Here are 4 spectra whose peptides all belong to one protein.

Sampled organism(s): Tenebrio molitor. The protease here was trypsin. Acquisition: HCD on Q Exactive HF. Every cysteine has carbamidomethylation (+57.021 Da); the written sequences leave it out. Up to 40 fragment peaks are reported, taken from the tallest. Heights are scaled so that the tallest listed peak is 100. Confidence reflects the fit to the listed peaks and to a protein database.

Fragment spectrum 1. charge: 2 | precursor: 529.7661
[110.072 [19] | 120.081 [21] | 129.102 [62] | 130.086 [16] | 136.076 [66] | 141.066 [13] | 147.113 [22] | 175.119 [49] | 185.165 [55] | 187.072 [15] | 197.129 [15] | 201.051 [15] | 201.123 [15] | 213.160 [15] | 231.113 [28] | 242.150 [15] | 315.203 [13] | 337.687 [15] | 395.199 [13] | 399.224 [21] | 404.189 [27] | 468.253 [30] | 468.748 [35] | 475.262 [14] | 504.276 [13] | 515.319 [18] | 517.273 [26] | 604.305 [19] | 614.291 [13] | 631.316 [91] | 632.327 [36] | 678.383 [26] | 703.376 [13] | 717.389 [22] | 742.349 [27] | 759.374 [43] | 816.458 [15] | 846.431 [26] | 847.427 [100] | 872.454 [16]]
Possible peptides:
  ADLQNLNDR | 99%
Assigned peaks:
mz,ion
175.119,y1
404.189,y3
517.273,y4
631.316,y5
759.374,y6
872.454,y7
187.072,b2
614.291,y5-NH3
742.349,y6-NH3

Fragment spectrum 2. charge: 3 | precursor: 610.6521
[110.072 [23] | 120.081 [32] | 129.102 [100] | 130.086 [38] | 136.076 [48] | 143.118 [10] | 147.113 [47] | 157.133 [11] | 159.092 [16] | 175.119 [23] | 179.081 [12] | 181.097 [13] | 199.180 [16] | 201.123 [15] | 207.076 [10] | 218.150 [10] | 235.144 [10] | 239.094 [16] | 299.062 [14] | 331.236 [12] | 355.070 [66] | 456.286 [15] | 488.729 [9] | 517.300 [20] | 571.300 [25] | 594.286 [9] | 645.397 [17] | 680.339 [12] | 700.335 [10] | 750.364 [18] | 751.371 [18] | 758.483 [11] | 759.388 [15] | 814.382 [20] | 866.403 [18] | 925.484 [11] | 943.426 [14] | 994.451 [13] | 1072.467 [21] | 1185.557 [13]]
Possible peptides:
  RLWDENEELKADLAK | 99%
Assigned peaks:
mz,ion
147.113,y1
218.150,y2
331.236,y3
517.300,y5
645.397,y6
758.483,y7
571.300,b4
700.335,b5
814.382,b6
943.426,b7
1072.467,b8
1185.557,b9
750.364,b12(2+)
129.102,y1-H2O
130.086,y1-NH3
201.123,y2-NH3
159.092,imm W

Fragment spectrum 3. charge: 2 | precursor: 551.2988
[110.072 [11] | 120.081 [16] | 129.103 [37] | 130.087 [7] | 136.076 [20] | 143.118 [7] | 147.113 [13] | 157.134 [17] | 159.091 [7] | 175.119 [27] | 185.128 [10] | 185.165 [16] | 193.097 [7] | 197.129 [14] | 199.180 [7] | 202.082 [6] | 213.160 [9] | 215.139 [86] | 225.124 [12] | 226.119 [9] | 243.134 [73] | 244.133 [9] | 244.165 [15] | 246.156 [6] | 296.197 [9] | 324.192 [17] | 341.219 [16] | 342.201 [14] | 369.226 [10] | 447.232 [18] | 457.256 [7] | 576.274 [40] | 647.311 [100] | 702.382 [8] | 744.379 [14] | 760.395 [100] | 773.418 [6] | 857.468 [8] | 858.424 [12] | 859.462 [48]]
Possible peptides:
  ELVLAENSAR | 99%
Assigned peaks:
mz,ion
175.119,y1
246.156,y2
447.232,y4
576.274,y5
647.311,y6
760.395,y7
859.462,y8
243.134,b2
342.201,b3
225.124,b2-H2O
324.192,b3-H2O
215.139,a2
157.134,internal-LA-CO
185.128,internal-LA
185.165,internal-LV-CO
202.082,internal-NS
213.160,internal-LV

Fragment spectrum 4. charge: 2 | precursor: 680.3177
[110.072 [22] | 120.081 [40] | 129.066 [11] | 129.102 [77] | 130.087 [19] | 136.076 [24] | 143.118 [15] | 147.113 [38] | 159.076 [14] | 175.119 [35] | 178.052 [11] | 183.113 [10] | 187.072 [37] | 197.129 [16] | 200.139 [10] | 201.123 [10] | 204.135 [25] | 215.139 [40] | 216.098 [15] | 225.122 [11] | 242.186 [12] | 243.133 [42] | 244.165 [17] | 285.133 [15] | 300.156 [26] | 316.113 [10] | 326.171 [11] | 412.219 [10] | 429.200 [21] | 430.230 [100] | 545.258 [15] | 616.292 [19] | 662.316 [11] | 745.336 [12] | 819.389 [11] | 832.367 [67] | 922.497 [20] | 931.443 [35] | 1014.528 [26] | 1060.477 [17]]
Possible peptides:
  GEIEVSEADPEGK | 99%
Assigned peaks:
mz,ion
147.113,y1
204.135,y2
430.230,y4
545.258,y5
616.292,y6
745.336,y7
832.367,y8
931.443,y9
1060.477,y10
187.072,b2
300.156,b3
429.200,b4
129.102,y1-H2O
130.087,y1-NH3
412.219,y4-H2O
159.076,a2
215.139,internal-EI-CO
225.122,internal-EI-H2O
243.133,internal-EI
316.113,internal-EAD

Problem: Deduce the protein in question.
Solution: alcohol-forming fatty acyl-CoA reductase (NADPH) (GEV33_009973, A0A8J6HE78).

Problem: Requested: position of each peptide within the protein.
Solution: ADLQNLNDR (420-428), RLWDENEELKADLAK (495-509), ELVLAENSAR (513-522), GEIEVSEADPEGK (829-841).

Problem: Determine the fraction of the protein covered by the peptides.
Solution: 47 out of 1043 residues (5%).